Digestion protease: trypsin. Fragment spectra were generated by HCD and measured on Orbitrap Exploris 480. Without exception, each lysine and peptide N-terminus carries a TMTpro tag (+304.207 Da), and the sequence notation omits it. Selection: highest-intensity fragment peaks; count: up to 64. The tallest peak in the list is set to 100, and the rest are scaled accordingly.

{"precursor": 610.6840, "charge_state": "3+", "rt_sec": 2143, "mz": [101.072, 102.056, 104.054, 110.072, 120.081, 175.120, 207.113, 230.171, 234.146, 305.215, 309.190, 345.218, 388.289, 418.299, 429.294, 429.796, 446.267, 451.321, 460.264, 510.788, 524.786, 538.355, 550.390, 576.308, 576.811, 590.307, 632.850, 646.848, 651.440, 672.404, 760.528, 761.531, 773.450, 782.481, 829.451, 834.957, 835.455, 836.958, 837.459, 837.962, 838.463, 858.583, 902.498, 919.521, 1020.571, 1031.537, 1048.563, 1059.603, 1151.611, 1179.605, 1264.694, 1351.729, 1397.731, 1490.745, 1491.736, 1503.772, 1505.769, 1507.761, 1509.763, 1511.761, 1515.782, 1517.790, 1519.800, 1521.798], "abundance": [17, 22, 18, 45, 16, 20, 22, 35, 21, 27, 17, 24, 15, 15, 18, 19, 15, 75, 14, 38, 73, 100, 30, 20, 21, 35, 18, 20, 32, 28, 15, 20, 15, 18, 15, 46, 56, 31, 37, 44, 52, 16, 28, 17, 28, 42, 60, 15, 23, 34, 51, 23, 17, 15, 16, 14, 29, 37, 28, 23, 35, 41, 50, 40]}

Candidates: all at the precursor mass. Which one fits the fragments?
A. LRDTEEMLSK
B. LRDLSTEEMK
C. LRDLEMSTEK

Choice A (LRDTEEMLSK). Series b and y, matched ions: 13 for A, 3 for B and 3 for C.

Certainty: near certain
Peak annotations: 451.321 = y1; 538.355 = y2; 651.440 = y3; 782.481 = y4; 418.299 = b1; 345.218 = b3^2+; 919.521 = b5; 460.264 = b5^2+; 1048.563 = b6; 524.786 = b6^2+; 1179.605 = b7; 590.307 = b7^2+; 646.848 = b8^2+; 672.404 = b3-17; 773.450 = b4-17; 902.498 = b5-17; 1031.537 = b6-17; 1020.571 = a6; 1151.611 = a7; 102.056 = Imm-E; 104.054 = Imm-M; 305.215 = tag ion